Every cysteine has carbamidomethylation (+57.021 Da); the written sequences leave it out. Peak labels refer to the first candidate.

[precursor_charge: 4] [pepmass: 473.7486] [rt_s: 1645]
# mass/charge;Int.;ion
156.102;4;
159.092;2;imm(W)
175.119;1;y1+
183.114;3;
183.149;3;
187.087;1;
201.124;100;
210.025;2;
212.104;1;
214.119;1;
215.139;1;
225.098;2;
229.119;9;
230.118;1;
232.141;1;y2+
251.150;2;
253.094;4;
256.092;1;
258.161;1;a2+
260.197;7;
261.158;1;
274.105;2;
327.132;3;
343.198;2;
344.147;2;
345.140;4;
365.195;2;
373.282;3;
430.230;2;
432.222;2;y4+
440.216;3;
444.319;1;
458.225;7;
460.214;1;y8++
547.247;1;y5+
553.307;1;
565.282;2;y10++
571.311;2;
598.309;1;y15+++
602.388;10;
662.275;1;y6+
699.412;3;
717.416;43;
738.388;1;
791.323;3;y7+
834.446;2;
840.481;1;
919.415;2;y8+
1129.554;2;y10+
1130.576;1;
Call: VWLNHLPIKEDDAEGR, 0.90
Mods: none
Formula: C84H130N24O26
Calculated monoisotopic mass: 1890.9588 Da
Error: +3.4 ppm
Matched intensity: 8%
Neutral mass: 1890.965 Da

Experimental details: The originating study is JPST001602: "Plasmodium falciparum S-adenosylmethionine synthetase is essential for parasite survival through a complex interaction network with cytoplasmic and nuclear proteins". Experimental condition: organism: Plasmodium falciparum; strain: NF54; extract: streptavidin pull-down of biotinylated proteins; method: nanoLC-MS/MS Orbitrap Exploris 480 DDA positive mode. For digestion, trypsin was used. Fragmentation used: HCD.